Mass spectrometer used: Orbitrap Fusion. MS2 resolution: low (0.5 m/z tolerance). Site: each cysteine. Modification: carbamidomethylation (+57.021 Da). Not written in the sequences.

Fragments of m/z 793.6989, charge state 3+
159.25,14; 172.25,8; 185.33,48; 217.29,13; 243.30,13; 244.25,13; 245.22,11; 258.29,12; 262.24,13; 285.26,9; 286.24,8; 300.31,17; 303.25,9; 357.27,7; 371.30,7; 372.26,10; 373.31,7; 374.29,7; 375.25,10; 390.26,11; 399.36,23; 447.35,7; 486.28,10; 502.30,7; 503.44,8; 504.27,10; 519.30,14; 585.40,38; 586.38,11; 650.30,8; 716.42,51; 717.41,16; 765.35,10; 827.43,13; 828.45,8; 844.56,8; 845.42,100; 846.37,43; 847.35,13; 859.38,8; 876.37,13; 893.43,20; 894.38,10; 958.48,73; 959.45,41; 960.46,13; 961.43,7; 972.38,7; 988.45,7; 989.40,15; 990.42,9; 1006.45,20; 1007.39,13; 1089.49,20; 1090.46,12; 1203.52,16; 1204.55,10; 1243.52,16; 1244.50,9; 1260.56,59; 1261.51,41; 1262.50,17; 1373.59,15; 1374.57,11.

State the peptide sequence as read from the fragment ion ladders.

Charge 3+ and m/z 793.6989 put the neutral mass of the precursor at 2378.075 Da.

y ladder from the C-terminus, baseline water + proton = 19.018:
y(n) 185.33: +166.31 = a gap, not read here
y(n) 300.31: +114.98 = D
y(n) 399.36: +99.05 = V
y(n) 585.40: +186.04 = W
y(n) 716.42: +131.02 = M
y(n) 845.42: +129.00 = E
y(n) 958.48: +113.06 = L/I
y(n) 1089.49: +131.01 = M
y(n) 1203.52: +114.03 = N
y(n) 1260.56: +57.04 = G
y(n) 1373.59: +113.03 = L/I
Gap between the last y ion and the whole peptide (MH+): 1005.49 = a gap, not read here

Take a proton (1.007) as the start and read the b series from the N-terminus:
b2 262.24: +261.23 = a gap consistent with C(+57.02) + T, or F + N, or M(+15.99) + N
b3 390.26: +128.02 = K/Q
b4 519.30: +129.04 = E
b5 650.30: +131.00 = M
b6 765.35: +115.05 = D
b7 893.43: +128.08 = K/Q
b8 1006.45: +113.02 = L/I

So far the sequence reads <gap 261.23>(K/Q)EMD(K/Q)LLGNMLEMWVD<gap 166.31>, with masses in place of the unread parts. L = Leu or Ile.

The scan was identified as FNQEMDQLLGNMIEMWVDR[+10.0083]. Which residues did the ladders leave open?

261.23: FN, 261.111 by calculation
166.31: R[+10.0083], 166.109 by calculation
Total: 2378.073 Da calculated, 2378.075 Da from the precursor.

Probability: 0.99
Ions assigned: 845.42 is y6 | 958.48 is y7 | 1260.56 is y10 | 716.42 is y5 | 185.33 is y1 | 846.37 is y6 iso1 | 1261.51 is y10 iso1 | 959.45 is y7 iso1 | 585.40 is y4 | 399.36 is y3 | 1089.49 is y8 | 893.43 is b7 | 1006.45 is b8 | 300.31 is y2 | 717.41 is y5 iso1 | 1203.52 is y9 | 989.40 is b8-NH3 | 1373.59 is y11 | 519.30 is b4 | 159.25 is immonium W | 827.43 is y6-H2O | 1007.39 is b8 iso1 | 262.24 is b2 | 876.37 is b7-NH3 | 1090.46 is y8 iso1 | 586.38 is y4 iso1 | 1374.57 is y11 iso1 | 390.26 is b3 | 894.38 is b7 iso1 | 765.35 is b6 | 372.26 is b3-H2O | 1204.55 is y9 iso1 | 990.42 is b8-NH3 iso1 | 650.30 is b5 | 828.45 is y6-H2O iso1 | 447.35 is b7++ | 502.30 is b4-NH3 | 988.45 is b8-H2O